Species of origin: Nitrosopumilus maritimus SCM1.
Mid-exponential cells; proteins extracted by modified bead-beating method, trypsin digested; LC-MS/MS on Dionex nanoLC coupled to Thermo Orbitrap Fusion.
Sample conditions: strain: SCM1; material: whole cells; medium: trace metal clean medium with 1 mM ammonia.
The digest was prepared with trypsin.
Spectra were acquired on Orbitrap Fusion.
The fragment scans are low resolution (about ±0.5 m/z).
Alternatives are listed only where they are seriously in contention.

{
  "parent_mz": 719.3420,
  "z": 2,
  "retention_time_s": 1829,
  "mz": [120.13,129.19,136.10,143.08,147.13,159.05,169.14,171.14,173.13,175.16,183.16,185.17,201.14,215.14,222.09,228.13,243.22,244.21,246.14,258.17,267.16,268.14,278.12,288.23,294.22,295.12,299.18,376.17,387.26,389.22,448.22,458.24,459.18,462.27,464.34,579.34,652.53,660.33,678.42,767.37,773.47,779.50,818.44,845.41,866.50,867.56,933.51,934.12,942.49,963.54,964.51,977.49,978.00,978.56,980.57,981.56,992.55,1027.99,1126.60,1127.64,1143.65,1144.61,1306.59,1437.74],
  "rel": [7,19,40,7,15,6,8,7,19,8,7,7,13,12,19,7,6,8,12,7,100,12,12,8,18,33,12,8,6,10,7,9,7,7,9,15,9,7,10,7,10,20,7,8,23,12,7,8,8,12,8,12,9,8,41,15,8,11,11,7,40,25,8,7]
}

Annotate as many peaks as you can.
[(147.13, "y1"), (294.22, "y2"), (464.34, "y4"), (579.34, "y5"), (678.42, "y6"), (779.50, "y7"), (866.50, "y8"), (980.57, "y9"), (1143.65, "y10"), (1306.59, "y11"), (295.12, "b2"), (458.24, "b3"), (129.19, "y1-H2O"), (376.17, "y3-NH3"), (660.33, "y6-H2O"), (963.54, "y9-NH3"), (267.16, "a2"), (1126.60, "y10-NH3 or b10-H2O"), (120.13, "imm. F"), (136.10, "imm. Y"), (867.56, "y8+i"), (964.51, "y9-NH3+i"), (981.56, "y9+i")]

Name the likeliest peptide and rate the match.
MYYNSTVDAVFK, very strong